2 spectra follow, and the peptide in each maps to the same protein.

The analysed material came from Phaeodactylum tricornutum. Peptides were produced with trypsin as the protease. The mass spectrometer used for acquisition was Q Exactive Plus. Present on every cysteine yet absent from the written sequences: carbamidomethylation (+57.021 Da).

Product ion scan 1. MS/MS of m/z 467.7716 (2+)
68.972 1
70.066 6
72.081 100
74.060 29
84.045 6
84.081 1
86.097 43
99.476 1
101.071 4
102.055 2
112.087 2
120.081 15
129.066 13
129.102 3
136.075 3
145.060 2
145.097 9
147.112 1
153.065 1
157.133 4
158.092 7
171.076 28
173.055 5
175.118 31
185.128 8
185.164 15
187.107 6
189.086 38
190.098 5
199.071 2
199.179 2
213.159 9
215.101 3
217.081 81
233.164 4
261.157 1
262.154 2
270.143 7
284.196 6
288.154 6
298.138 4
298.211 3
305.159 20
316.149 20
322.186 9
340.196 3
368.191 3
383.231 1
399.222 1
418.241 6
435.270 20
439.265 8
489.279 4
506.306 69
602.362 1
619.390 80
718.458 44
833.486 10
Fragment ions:
  72.081 imm. V
  74.060 a1
  86.097 imm. L/I
  112.087 imm. R-NH3
  120.081 imm. F
  157.133 int(LA-CO)
  158.092 y1-NH3
  175.118 y1
  185.128 int(LA)
  185.164 int(VL-CO)
  187.107 int(DV-CO)
  189.086 a2
  199.071 b2-H2O
  213.159 int(VL)
  215.101 int(DV)
  217.081 b2
  233.164 int(LF-CO)
  261.157 int(LF)
  284.196 int(VLA)
  288.154 a3
  298.138 b3-H2O
  298.211 int(LAL)
  305.159 y2-NH3
  316.149 b3
  322.186 y2
  399.222 int(DVLA)
  418.241 y3-NH3
  435.270 y3
  489.279 y4-NH3
  506.306 y4
  602.362 y5-NH3
  619.390 y5
  718.458 y6
  833.486 y7
Best candidate: TDVLALFR [0.99]

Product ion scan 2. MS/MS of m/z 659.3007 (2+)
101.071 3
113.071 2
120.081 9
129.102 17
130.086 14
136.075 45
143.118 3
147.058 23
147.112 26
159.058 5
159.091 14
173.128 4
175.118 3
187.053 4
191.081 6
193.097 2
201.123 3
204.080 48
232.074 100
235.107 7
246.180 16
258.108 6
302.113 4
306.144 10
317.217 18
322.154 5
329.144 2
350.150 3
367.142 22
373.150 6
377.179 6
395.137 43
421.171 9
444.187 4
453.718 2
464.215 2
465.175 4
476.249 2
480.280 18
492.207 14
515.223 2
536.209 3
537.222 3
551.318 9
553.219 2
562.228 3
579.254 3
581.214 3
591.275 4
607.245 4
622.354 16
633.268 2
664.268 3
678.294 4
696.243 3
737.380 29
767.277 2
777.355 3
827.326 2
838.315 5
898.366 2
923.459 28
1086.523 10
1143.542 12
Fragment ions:
  129.102 y1-H2O
  130.086 y1-NH3
  136.075 imm. Y
  147.058 a1
  147.112 y1
  159.091 imm. W
  204.080 a2
  232.074 b2
  235.107 int(AY)
  246.180 y2
  258.108 int(DAA)
  302.113 int(WD)
  306.144 int(AAY)
  317.217 y3
  322.154 int(YW-CO)
  350.150 int(YW)
  367.142 a3
  373.150 int(WDA)
  377.179 int(AAYA)
  395.137 b3
  421.171 int(DAAY)
  444.187 int(WDAA)
  453.718 y8-NH3 2+
  465.175 int(YWD)
  480.280 y4
  536.209 int(YWDA)
  551.318 y5
  553.219 a4
  581.214 b4
  622.354 y6
  696.243 b5
  737.380 y7
  767.277 b6
  838.315 b7
  923.459 y8
  1086.523 y9
  1143.542 y10
Best candidate: [+43.0058]-MGYWDAAYAVK [0.90]

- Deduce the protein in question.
  Ribulose bisphosphate carboxylase large chain (rbcL, Q9TK52).

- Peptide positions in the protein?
  MGYWDAAYAVK (26-36), TDVLALFR (38-45).

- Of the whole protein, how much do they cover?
  Coverage: 19 of 490 residues, 4%.